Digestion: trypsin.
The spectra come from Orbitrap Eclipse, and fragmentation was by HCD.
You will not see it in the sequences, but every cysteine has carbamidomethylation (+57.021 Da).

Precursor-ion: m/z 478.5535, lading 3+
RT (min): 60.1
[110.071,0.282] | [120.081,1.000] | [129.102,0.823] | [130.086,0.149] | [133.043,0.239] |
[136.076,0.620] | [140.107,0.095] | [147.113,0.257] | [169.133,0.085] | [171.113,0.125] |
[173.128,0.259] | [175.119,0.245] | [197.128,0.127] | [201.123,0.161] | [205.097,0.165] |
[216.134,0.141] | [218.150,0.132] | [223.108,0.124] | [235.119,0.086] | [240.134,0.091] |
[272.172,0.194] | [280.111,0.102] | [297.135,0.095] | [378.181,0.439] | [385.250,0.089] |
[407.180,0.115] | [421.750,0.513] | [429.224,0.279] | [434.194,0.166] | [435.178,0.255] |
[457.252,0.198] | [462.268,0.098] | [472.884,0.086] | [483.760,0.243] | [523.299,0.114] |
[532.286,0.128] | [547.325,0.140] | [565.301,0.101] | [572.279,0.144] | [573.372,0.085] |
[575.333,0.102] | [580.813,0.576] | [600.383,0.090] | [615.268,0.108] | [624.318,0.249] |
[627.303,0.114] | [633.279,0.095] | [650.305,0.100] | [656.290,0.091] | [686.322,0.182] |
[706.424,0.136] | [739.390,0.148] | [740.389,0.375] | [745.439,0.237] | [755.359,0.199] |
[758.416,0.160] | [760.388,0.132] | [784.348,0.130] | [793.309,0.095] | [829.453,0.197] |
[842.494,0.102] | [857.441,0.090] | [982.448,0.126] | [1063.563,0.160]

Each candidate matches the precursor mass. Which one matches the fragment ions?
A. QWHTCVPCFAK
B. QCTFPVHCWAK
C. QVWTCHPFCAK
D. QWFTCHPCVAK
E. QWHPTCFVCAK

E fits best. Matched b and y ions: 3 for A, 2 for B, 3 for C, 2 for D and 7 for E.

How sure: very strong
Labelled peaks: 110.07 = Imm-H; 120.08 = Imm-F; 129.10 = y1-H2O; 130.09 = y1-NH3; 133.04 = Imm-C(cam); 147.11 = y1; 201.12 = y2-NH3; 218.15 = y2; 297.14 = b2-H2O; 378.18 = y3; 434.19 = b3-H2O; 435.18 = b3-NH3; 624.32 = y5; 633.28 = b5-NH3; 650.31 = b5; 784.35 = y6; 793.31 = b6-NH3; 982.45 = y8